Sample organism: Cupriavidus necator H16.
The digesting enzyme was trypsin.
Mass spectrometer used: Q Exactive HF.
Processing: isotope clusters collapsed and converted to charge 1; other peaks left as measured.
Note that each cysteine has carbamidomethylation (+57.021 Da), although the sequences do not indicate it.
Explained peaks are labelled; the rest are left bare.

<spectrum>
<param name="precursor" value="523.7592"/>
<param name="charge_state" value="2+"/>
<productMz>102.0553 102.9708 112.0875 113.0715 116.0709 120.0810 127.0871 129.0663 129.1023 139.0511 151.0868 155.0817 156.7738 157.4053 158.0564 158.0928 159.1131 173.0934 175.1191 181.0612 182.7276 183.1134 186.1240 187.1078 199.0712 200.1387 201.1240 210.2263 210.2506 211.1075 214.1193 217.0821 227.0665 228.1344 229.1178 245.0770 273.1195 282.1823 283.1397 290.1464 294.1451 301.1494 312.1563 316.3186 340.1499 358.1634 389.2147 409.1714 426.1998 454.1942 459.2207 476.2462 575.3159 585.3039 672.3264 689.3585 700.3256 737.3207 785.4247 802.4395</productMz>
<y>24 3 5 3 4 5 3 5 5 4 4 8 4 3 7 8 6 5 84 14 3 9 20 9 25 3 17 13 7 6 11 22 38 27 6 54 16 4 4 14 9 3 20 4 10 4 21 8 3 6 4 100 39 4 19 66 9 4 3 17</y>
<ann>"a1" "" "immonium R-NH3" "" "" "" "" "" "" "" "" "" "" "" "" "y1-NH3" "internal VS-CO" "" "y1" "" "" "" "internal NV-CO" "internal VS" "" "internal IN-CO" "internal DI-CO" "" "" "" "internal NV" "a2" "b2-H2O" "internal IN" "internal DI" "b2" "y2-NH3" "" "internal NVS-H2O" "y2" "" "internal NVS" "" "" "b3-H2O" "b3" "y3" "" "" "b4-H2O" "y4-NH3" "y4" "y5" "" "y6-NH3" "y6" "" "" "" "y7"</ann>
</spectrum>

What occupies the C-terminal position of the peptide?
Arginine, symbol R.

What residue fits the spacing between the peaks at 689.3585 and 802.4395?
The spacing of 113.0810 matches leucine or isoleucine (L/I), whose residue mass is 113.0841.

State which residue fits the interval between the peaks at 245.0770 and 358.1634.
Observed difference: 113.0864. Matching residue: leucine or isoleucine (L/I). Residue mass: 113.0841.

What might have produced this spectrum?
EDINVSVDR
Reliability: 99%

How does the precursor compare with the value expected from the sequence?
Calculated m/z: 523.7593; error: -0.1 ppm.

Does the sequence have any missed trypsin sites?
No, none.

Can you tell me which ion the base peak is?
The peak at m/z 476.2462 is assigned to y4, which represents the last 4 residues (SVDR), charge 1+.

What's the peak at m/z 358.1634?
You are looking at b3 at m/z 358.1634, which corresponds to the first 3 residues (EDI), charge 1+.